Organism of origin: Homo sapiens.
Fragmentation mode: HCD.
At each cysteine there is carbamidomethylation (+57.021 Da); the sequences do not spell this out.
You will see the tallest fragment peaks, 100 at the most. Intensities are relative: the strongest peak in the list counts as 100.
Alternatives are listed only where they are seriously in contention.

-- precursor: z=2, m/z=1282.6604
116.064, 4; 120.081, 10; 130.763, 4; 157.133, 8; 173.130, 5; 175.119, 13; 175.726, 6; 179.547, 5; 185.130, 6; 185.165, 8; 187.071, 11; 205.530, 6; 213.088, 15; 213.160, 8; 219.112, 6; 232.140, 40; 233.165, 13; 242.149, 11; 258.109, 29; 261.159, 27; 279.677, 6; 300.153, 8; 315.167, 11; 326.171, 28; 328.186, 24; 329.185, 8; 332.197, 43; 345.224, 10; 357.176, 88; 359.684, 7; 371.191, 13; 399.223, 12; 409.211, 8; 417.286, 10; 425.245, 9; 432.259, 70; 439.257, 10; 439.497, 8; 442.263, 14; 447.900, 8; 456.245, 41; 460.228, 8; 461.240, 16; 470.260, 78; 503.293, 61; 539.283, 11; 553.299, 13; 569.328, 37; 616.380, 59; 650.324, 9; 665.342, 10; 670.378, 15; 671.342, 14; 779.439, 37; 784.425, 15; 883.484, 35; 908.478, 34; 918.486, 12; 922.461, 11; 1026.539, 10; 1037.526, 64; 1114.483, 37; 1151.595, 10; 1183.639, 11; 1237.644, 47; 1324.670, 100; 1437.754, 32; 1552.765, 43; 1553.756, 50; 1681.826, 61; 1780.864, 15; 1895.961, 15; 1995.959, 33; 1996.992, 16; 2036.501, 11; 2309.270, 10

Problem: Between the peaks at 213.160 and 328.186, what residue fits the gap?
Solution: The spacing comes out at 115.026. That corresponds to aspartate (D), residue mass 115.027.

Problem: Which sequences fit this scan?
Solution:
1. VIDAAVTNVEDLSSLEEYLASLGR [99%]

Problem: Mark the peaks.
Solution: 175.119: y1; 232.140: y2; 345.224: y3; 432.259: y4; 503.293: y5; 616.380: y6; 779.439: y7; 908.478: y8; 1037.526: y9; 1237.644: y11; 1324.670: y12; 1437.754: y13; 1552.765: y14; 1681.826: y15; 213.160: b2; 328.186: b3; 399.223: b4; 470.260: b5; 569.328: b6; 670.378: b7; 784.425: b8; 883.484: b9; 185.165: a2; 442.263: a5; 157.133: internal-LA-CO; 185.130: internal-LA; 187.071: internal-DA; 242.149: internal-AAV; 258.109: internal-DAA; 300.153: internal-IDA; 315.167: internal-VTN; 357.176: internal-DAAV; 371.191: internal-IDAA; 1553.756: y14 M+1

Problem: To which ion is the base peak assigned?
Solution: Assignment for m/z 1324.670: y12, i.e. the last 12 residues (SSLEEYLASLGR), charge 1+.